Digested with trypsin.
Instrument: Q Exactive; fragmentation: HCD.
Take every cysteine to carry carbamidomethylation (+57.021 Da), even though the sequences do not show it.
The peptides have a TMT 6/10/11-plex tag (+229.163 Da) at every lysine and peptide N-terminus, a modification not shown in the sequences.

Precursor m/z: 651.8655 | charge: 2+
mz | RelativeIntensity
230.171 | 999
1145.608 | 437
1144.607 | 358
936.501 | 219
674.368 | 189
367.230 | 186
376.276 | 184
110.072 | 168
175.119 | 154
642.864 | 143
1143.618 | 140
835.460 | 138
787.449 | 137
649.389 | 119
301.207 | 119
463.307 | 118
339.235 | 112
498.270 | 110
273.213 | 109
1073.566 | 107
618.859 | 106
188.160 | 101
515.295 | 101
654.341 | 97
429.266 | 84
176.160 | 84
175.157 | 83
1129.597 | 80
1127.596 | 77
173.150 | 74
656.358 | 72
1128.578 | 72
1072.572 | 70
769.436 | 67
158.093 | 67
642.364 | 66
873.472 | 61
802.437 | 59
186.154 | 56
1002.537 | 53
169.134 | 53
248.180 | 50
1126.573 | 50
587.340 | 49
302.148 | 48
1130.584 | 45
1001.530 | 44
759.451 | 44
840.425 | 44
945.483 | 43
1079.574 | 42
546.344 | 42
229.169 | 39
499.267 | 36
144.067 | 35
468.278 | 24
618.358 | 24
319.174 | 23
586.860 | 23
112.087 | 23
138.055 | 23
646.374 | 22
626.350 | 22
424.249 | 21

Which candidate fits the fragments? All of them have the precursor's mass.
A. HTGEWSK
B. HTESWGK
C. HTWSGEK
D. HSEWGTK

A; HTGEWSK.

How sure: 95%
Marked peaks: 110.072 -> immonium H, 230.171 -> cleaved tag, 339.235 -> a1, 367.230 -> b1, 376.276 -> y1, 463.307 -> y2, 468.278 -> b2, 626.350 -> a4, 642.864 -> parent-18^2, 649.389 -> y3, 654.341 -> b4, 835.460 -> y5, 840.425 -> b5, 936.501 -> y6
Probable second peptide in the scan: AQASSIPVGSR, 2+, precursor 651.37. Ions: 175.119 -> y1, 319.174 -> y3, 429.266 -> b2, 515.295 -> y5, 587.340 -> b4, 674.368 -> b5, 787.449 -> b6